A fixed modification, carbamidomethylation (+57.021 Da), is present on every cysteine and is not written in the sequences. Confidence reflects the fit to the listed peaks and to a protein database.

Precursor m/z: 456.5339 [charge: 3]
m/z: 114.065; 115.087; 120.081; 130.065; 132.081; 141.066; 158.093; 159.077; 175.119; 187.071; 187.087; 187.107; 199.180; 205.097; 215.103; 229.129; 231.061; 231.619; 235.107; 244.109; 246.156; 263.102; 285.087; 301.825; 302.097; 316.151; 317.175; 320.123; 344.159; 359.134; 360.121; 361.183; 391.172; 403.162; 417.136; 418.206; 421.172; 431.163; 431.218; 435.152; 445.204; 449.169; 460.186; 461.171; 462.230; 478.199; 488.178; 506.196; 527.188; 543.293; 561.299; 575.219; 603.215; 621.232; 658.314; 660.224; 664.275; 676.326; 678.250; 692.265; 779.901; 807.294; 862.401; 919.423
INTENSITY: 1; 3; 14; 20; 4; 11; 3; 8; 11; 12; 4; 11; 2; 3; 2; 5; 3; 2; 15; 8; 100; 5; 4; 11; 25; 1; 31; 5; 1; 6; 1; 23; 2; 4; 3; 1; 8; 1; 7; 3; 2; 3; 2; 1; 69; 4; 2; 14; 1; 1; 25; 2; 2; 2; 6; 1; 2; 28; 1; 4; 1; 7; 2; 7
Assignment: ADDFGWDVTDAR
Estimated confidence: almost certain, 99%
Alternative assignments: none in contention
Modifications: none; Error: +0.7 ppm; Share of listed intensity explained: 75%; Bond coverage: 10 of 11; Protein match: Elongation factor 2 (SMACR_00852, A0A8S9A7J5); Location: 621-632; Order taken from the database: A1-D2
Marked peaks: 175.119 = y1, 246.156 = y2, 361.183 = y3, 462.230 = y4, 231.619 = y4++, 561.299 = y5, 676.326 = y6, 862.401 = y7, 919.423 = y8, 187.071 = b2, 302.097 = b3, 449.169 = b4, 692.265 = b6, 807.294 = b7, 158.093 = y1-NH3, 229.129 = y2-NH3, 344.159 = y3-NH3, 445.204 = y4-NH3, 543.293 = y5-H2O, 658.314 = y6-H2O, 488.178 = b5-H2O, 159.077 = a2, 421.172 = a4, 664.275 = a6, 187.107 = int DV-CO, 205.097 = int FG, 215.103 = int DV, 231.061 = int DD, 235.107 = int DF-CO, 244.109 = int GW, 263.102 = int DF, 316.151 = int DVT, 320.123 = int DFG, 359.134 = int GWD, 435.152 = int DDFG, 120.081 = imm. F

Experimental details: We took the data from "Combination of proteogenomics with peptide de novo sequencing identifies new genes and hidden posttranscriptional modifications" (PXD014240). Sample source (organism): Sordaria macrospora. Sample details: strain: R19027 (wild type); genotype: wild type; genome: PRJNA391581; material: mycelium; time: 7 days; medium: BMM liquid medium; method: trypsin digestion, pH 8. The proteins underwent trypsin digestion.